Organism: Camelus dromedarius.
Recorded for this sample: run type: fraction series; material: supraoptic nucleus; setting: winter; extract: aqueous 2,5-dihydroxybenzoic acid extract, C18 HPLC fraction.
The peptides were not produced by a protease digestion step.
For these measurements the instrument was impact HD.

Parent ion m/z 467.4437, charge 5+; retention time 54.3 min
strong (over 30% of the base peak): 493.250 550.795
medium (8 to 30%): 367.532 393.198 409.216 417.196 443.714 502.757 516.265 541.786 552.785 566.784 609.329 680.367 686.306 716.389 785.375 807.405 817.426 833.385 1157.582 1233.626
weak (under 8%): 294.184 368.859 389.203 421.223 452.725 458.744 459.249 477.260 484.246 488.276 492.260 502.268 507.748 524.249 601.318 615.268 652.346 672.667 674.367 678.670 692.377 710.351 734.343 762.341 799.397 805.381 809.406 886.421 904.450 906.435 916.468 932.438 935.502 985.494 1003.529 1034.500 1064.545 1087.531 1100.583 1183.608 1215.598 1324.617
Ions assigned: 294.184 -> y(2); 367.532 -> y(10)³⁺; 409.216 -> y(3); 421.223 -> int PSVH; 484.246 -> b(10)-H2O²⁺; 492.260 -> int PSVHA; 493.250 -> b(10)²⁺; 502.268 -> y(9)²⁺; 541.786 -> y(10)-H2O²⁺; 550.795 -> y(10)²⁺; 566.784 -> b(11)²⁺; 601.318 -> y(11)²⁺; 609.329 -> y(5); 678.670 -> y(19)³⁺; 680.367 -> y(6); 716.389 -> b(7); 809.406 -> y(15)²⁺; 817.426 -> y(7); 985.494 -> b(10); 1003.529 -> y(9); 1100.583 -> y(10); 1215.598 -> b(12)-H2O
Best match: VTVAAHHPGDFTPSVHASLDKF - 0.99
Mods: none; Chemical formula: C106H157N29O31; Error: +9.5 ppm; Explained intensity: 51%; Measured neutral mass: 2332.182 Da